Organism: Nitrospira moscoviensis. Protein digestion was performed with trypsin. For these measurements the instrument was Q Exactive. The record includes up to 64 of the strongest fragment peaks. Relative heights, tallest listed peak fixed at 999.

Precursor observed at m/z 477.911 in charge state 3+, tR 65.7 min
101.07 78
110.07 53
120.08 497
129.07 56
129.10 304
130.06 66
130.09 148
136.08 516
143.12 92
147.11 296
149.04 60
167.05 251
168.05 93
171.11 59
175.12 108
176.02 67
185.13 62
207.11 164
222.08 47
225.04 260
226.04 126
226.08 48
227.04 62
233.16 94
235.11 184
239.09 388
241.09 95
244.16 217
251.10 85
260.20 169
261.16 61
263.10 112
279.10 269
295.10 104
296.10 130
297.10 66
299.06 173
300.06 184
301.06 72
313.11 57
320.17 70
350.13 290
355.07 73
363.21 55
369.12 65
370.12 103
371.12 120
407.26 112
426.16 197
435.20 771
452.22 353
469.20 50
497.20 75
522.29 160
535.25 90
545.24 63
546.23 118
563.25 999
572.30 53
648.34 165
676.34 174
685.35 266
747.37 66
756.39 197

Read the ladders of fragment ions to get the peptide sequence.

The precursor sits at m/z 477.911 with charge 3+, so the neutral mass is 1430.711 Da.

From a start of water plus a proton (19.018), the y ions read from the C-terminal end:
y1 147.11: +128.09 = K
y2 260.20: +113.09 = L/I
y3 407.26: +147.06 = F
y4 522.29: +115.03 = D
y5 685.35: +163.06 = Y
y6 756.39: +71.04 = A
Between the last y ion and the whole peptide (MH+): 675.33 = an unread stretch

The b series goes from the N-terminus, and its starting value is a proton (1.007):
b2 320.17: +319.16 = a gap that may be R + Y (this step gives no order)
b3 435.20: +115.03 = D
b4 563.25: +128.05 = Q
b5 676.34: +113.09 = L/I
b6 747.37: +71.03 = A

The steps fix [319.16]DQLAYDFLK, where a mass stands for residues that they leave open. Any L could be I.

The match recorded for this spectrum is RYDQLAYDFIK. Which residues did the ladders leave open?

319.16 Da is RY, whose residues add up to 319.164.
The whole peptide comes to 1430.719 Da, against 1430.711 measured.

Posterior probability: 0.99
Peak labels:
563.25,b4
435.20,b3
136.08,imm(Y)
120.08,imm(F)
129.10,y1-H2O
147.11,y1
350.13,AYD internal
279.10,YD internal
685.35,y5
756.39,y6
426.16,YDF internal
235.11,AY internal
676.34,b5
260.20,y2
648.34,a5
207.11,AY-CO internal
522.29,y4
130.09,y1-NH3
546.23,b4-NH3
407.26,y3
263.10,DF internal
233.16,FI-CO internal
251.10,YD-CO internal
101.07,imm(Q)
320.17,b2
747.37,b6
545.24,b4-H2O
185.13,LA internal
261.16,FI internal